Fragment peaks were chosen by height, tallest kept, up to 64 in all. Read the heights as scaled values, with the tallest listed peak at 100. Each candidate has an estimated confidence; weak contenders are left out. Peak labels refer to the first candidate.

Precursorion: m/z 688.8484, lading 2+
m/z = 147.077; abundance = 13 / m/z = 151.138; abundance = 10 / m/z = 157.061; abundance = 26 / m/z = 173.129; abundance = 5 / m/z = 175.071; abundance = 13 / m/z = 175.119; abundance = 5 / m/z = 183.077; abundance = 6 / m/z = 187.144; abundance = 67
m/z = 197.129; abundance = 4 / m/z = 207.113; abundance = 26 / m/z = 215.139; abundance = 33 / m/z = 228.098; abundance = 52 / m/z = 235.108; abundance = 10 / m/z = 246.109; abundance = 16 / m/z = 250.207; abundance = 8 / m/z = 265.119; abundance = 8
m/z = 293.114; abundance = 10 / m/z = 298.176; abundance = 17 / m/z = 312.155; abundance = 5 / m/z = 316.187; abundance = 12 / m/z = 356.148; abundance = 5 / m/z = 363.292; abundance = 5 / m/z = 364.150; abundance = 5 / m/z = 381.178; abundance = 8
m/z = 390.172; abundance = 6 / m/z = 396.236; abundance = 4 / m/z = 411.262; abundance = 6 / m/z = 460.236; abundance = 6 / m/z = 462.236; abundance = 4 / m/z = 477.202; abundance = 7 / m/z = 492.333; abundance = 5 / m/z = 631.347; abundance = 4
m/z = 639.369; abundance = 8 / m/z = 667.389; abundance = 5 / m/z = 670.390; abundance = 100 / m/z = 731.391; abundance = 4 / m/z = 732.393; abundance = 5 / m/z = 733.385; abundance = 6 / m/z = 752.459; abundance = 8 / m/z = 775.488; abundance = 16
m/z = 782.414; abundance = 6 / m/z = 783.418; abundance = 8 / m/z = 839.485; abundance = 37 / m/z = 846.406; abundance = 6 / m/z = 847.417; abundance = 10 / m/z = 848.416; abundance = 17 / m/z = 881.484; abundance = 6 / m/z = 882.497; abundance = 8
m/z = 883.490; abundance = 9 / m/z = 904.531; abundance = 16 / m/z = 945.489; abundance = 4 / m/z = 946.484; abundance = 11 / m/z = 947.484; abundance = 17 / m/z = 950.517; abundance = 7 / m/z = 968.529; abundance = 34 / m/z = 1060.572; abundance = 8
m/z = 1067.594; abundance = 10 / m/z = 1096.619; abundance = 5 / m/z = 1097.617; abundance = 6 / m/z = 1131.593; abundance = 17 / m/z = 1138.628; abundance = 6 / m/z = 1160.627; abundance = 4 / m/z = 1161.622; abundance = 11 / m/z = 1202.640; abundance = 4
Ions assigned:
151.14 → y1 +K(+4)
250.21 → y2 +V
363.29 → y3 +I
492.33 → y4 +E
639.37 → y5 +M(ox)
752.46 → y6 +L
839.49 → y7 +S
968.53 → y8 +E
1131.59 → y9 +Y
1202.64 → y10 +A
175.07 → b2 +SS
246.11 → b3 +A
775.49 → y7-CH4SO
904.53 → y8-CH4SO
950.52 → y8-H2O
1067.59 → y9-CH4SO
1138.63 → y10-CH4SO
157.06 → b2-H2O
228.10 → b3-H2O
147.08 → a2
364.15 → internal-AYE
390.17 → internal-LM(ox)E
477.20 → internal-ESLM(ox)
Candidates, best first:
1. SSAYESLM(ox)EIVK(+4) 99%
PTMs: oxidation on M8 and a SILAC label on K12; Monoisotopic mass: 1375.6843 Da; Precursor error: -1.5 ppm; Matched intensity: 40%; Cleavages seen: 10 of 11; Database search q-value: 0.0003; Taxon: Homo sapiens; Neutral mass: 1375.682 Da; Residues whose order the peaks leave open: none

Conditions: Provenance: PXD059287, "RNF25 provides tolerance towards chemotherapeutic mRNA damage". Material from Homo sapiens was analysed. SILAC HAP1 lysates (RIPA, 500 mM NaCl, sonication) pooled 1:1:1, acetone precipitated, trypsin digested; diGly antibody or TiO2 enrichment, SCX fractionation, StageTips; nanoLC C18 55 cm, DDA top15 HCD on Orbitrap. Proteins were digested with trypsin. The instrument in this experiment was Q Exactive Plus; ions were fragmented by HCD.